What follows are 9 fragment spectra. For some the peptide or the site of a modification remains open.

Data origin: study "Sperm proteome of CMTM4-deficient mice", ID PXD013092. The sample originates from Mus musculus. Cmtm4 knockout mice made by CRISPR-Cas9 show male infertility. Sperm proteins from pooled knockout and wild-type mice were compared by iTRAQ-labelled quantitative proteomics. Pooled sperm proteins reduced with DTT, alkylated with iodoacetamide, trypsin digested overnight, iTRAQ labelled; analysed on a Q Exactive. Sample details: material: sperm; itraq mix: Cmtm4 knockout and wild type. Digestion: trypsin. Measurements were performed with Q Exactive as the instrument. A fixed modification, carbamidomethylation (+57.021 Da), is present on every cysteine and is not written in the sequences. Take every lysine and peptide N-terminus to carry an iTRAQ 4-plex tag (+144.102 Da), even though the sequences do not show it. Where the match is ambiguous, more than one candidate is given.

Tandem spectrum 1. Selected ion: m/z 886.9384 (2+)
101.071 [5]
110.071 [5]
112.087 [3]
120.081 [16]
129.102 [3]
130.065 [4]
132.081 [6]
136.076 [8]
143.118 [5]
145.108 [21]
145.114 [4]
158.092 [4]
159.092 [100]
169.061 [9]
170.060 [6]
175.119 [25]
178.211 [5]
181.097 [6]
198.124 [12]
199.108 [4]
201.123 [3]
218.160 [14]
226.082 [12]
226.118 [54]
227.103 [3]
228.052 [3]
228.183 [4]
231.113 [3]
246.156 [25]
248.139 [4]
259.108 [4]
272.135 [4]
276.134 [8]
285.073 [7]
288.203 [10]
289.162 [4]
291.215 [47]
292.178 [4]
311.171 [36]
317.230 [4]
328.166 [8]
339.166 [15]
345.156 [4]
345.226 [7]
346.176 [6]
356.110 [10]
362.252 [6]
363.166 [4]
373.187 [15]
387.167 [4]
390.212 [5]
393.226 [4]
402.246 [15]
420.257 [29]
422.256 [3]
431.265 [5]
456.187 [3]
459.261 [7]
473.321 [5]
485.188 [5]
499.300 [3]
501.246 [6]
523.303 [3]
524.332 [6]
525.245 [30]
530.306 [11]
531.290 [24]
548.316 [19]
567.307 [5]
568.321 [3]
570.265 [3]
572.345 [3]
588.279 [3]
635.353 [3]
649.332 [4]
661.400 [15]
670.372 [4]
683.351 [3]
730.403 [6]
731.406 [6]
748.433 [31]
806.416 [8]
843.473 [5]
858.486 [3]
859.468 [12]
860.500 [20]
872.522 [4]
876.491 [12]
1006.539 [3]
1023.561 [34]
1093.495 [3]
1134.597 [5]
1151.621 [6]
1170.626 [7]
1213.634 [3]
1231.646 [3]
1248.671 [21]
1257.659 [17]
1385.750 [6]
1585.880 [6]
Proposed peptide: not identified

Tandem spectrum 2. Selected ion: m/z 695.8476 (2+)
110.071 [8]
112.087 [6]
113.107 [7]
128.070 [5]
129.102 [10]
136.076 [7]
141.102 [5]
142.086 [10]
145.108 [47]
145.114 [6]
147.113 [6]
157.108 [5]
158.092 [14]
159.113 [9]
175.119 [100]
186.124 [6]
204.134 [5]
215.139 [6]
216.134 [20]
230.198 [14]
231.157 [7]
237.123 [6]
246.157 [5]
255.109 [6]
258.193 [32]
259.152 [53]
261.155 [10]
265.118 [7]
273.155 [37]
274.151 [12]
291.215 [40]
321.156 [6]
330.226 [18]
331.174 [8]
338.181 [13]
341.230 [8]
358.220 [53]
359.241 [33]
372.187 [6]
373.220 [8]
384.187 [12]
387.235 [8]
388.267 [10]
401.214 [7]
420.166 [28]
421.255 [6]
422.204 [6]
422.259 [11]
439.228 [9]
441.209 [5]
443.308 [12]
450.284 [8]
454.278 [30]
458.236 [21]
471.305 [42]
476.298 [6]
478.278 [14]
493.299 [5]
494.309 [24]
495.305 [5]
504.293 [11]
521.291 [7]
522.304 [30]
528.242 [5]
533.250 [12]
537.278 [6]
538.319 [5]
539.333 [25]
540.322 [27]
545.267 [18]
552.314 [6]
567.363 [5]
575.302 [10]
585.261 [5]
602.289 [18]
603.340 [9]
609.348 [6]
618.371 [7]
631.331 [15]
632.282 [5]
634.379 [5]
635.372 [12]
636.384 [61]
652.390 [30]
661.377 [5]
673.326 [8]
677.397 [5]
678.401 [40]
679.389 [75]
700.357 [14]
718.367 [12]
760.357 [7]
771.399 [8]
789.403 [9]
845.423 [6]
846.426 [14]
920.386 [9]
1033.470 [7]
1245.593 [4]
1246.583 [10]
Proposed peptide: LTEETAGSPGER (prob. 0.95)
Fragment assignments:
ion	m/z
imm R-NH3	112.087
cleaved tag	145.108
y1-H2O	157.108
y1-NH3	158.092
y1	175.119
a1	230.198
b1	258.193
b2-H2O	341.230
b2	359.241
y4-NH3	441.209
y4	458.236
y5-NH3	528.242
y5	545.267
y6-NH3	585.261
y6	602.289
y7	673.326
b5-H2O	700.357
b5	718.367
b6-H2O	771.399
b6	789.403
b7	846.426

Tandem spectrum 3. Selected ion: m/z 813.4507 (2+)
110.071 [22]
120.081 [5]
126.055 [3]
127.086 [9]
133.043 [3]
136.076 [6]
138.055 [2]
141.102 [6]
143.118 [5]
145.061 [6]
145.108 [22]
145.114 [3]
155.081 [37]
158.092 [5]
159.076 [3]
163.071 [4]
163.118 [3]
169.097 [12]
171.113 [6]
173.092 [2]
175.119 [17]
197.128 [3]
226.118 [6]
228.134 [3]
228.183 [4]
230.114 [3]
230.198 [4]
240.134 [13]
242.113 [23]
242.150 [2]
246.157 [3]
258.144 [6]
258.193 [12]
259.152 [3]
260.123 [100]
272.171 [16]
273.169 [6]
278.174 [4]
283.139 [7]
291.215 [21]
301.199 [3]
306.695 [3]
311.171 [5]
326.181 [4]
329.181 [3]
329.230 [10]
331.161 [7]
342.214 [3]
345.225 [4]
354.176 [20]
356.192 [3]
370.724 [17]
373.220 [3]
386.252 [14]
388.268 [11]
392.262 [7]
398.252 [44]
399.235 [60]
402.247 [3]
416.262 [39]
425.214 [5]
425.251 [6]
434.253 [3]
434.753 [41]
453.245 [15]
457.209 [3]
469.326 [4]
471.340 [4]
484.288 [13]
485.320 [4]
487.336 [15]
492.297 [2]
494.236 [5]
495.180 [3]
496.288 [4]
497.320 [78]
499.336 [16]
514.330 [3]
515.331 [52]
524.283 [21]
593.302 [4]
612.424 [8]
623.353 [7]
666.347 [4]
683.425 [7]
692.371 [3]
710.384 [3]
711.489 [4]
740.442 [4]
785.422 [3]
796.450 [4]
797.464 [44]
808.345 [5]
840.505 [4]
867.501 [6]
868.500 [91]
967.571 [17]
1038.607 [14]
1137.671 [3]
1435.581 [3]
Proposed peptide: no reliable match

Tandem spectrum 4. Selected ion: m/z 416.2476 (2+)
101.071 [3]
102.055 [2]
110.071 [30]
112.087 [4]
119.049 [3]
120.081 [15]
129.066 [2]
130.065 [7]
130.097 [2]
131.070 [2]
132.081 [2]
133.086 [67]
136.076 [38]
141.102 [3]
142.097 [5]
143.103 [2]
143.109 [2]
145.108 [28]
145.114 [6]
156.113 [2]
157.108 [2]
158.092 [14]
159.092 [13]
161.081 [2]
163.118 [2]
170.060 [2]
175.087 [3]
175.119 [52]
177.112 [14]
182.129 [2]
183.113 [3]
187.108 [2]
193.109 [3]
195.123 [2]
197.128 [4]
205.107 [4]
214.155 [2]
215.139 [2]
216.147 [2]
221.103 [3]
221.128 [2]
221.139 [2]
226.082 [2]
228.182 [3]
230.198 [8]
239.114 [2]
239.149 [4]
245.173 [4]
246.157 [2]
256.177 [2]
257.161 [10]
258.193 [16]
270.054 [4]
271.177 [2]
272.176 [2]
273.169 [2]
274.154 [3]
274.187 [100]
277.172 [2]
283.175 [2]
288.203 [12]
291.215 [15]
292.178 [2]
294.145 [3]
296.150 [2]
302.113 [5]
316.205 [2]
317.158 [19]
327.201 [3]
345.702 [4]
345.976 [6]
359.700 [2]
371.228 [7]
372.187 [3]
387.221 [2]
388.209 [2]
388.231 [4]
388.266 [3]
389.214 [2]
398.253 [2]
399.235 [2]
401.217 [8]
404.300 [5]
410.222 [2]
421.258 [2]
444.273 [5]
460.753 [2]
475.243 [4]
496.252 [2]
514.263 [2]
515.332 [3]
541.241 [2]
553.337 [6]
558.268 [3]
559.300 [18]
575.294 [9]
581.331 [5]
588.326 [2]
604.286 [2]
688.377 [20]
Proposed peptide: no peptide assigned

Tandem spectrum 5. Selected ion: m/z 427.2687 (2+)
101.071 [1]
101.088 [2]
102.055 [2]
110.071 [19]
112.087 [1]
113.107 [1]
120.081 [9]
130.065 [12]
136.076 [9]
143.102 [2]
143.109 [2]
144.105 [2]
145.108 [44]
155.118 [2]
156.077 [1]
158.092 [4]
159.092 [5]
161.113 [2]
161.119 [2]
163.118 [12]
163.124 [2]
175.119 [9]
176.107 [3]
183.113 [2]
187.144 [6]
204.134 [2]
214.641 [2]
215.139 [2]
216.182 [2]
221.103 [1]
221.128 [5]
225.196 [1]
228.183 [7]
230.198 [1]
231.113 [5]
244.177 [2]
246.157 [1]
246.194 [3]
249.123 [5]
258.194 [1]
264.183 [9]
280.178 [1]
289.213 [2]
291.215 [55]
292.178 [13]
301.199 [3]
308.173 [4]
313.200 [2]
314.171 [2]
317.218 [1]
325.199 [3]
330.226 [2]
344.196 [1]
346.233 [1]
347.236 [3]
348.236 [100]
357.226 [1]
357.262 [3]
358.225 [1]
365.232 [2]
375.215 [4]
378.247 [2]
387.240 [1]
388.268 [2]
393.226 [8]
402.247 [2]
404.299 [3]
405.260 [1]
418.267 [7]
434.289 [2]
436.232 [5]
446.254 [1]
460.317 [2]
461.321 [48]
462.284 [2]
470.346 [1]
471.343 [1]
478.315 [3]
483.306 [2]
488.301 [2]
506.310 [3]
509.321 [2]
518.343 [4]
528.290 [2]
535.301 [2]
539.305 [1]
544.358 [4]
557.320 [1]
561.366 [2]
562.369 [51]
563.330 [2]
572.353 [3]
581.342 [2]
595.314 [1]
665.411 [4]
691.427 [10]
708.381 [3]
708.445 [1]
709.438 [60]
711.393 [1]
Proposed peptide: no reliable match

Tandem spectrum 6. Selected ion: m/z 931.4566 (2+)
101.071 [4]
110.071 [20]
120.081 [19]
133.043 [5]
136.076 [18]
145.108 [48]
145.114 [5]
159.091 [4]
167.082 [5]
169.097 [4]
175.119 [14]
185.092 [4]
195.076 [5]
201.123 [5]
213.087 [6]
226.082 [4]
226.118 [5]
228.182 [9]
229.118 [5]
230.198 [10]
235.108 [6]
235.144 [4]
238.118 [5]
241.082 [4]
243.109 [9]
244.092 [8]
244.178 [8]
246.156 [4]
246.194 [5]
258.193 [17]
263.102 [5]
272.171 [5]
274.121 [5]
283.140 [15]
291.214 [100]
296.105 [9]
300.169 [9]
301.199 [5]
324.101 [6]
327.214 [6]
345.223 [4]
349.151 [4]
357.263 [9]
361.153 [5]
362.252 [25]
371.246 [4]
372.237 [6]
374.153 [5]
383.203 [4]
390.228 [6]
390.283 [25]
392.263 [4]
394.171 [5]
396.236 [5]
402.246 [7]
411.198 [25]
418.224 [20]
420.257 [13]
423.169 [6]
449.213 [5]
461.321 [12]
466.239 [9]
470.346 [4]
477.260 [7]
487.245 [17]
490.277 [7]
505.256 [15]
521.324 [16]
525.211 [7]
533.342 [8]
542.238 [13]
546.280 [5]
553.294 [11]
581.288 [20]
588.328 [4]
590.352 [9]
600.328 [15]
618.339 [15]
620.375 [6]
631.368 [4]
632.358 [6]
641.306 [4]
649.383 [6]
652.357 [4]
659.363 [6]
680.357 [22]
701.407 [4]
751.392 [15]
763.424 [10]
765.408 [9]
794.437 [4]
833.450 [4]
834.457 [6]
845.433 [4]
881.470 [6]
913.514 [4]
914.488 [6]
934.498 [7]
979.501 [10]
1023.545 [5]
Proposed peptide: no confident match

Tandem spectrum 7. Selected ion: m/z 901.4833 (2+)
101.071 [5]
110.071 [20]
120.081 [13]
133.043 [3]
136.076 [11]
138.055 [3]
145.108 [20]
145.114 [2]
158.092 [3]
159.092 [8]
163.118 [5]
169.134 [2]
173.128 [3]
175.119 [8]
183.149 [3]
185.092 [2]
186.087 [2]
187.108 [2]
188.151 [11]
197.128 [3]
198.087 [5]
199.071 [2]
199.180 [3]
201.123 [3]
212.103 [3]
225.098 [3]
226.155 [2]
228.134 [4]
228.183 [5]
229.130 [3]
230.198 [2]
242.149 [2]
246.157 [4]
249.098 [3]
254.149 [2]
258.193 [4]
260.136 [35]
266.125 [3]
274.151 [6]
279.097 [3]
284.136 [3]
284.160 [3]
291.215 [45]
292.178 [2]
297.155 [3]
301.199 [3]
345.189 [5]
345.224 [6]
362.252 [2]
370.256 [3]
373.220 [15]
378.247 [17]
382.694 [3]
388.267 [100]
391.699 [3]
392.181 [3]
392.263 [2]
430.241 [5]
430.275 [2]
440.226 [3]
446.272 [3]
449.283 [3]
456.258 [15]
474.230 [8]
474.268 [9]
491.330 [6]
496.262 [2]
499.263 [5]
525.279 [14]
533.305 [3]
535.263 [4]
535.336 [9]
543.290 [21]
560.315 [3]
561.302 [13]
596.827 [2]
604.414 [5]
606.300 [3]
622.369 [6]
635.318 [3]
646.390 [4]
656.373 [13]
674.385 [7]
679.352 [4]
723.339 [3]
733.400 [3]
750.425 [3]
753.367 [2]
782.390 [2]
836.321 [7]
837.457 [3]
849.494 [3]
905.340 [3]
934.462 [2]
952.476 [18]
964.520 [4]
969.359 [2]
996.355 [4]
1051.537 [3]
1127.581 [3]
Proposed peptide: unassigned

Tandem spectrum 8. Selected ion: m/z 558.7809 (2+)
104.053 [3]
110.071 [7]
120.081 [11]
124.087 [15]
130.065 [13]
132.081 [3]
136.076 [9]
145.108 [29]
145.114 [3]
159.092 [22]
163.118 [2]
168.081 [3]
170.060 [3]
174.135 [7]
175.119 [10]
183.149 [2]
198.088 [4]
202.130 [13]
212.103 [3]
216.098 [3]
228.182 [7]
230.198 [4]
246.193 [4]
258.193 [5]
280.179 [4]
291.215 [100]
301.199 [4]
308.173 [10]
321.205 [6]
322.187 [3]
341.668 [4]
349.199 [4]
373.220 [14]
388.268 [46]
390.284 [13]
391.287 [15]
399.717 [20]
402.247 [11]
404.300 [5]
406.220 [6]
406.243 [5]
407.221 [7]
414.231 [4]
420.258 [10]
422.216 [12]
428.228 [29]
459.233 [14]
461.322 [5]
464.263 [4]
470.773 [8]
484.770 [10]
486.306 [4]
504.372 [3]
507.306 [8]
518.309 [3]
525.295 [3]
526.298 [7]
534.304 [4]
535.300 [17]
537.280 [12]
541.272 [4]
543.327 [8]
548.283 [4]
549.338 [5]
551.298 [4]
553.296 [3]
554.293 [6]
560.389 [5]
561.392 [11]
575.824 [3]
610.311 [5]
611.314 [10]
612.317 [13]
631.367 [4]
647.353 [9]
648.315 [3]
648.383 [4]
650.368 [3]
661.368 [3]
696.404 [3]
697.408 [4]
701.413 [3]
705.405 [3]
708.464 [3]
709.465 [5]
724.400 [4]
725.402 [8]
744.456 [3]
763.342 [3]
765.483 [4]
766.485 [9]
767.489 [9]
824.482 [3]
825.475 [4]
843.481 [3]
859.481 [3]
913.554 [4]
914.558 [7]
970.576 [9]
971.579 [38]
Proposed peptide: unknown

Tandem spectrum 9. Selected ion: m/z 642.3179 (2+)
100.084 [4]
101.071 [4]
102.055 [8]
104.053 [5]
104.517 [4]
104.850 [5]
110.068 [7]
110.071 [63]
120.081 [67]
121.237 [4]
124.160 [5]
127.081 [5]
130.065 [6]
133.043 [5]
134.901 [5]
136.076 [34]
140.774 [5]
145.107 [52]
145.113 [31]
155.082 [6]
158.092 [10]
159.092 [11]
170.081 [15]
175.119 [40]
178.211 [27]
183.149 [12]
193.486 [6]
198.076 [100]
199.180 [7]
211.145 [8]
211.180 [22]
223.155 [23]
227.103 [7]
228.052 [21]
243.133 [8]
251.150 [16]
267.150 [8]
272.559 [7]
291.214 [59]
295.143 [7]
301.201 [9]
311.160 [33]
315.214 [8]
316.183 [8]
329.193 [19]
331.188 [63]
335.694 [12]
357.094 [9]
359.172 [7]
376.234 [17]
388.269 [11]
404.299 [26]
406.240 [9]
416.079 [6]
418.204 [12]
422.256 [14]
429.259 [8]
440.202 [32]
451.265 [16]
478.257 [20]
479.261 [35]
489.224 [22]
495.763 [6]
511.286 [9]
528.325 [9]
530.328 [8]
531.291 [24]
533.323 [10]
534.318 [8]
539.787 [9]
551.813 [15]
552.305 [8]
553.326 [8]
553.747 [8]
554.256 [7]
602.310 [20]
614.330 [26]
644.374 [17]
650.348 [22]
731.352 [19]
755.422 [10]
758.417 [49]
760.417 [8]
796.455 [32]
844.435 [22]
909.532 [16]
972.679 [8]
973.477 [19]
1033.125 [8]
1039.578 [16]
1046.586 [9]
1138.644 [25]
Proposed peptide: no peptide assigned